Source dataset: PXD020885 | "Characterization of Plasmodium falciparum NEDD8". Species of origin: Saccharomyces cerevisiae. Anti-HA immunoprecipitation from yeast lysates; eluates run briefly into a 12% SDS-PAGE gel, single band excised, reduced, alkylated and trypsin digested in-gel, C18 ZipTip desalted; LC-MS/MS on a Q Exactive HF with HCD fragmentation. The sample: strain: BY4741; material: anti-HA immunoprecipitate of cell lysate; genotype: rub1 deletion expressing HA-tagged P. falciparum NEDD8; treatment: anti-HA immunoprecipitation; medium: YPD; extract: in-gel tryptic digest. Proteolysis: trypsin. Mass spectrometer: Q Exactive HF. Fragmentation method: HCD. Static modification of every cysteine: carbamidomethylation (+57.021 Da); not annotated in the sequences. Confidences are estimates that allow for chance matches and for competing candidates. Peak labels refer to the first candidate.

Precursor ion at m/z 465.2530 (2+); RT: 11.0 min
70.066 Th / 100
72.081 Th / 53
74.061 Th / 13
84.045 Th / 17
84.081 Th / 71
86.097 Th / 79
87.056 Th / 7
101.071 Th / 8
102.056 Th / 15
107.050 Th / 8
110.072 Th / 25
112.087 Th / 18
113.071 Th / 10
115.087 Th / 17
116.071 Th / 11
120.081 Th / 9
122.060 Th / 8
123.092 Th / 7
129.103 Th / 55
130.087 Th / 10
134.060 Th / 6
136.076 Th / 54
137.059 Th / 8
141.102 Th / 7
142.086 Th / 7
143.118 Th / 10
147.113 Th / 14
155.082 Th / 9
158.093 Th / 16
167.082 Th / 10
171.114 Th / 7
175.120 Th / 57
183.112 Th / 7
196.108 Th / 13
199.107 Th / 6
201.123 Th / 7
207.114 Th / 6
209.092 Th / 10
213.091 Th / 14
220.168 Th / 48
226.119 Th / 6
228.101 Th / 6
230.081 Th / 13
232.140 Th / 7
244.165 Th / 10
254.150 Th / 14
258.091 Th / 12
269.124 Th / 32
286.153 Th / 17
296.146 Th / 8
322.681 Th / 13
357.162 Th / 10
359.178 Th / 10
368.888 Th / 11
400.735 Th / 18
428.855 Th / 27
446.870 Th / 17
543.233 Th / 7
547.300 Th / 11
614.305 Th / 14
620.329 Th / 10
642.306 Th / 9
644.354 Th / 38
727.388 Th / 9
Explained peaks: immonium P 70.07, immonium L/I 86.10, y(1) 175.12, immonium V 72.08, y(5) 644.35, b(2)-NH3 269.12, y(6)(2+) 400.74, immonium R-NH3 112.09, immonium E-H2O 84.05, b(2) 286.15, y(1)-NH3 158.09, a(1) 102.06, a(5) 614.31, y(5)(2+) 322.68, y(4) 547.30, int PCV 357.16, b(5) 642.31, b(4) 543.23
Proposed sequence: ERPCVLR
Chance of being right: 99%
Mods: only the fixed ones
Theoretical neutral mass: 928.4913 Da
Share of listed intensity explained: 44%
Source protein: Multifunctional tryptophan biosynthesis protein (TRP3, P00937)
Location: 336-342
Protein's organism: Saccharomyces cerevisiae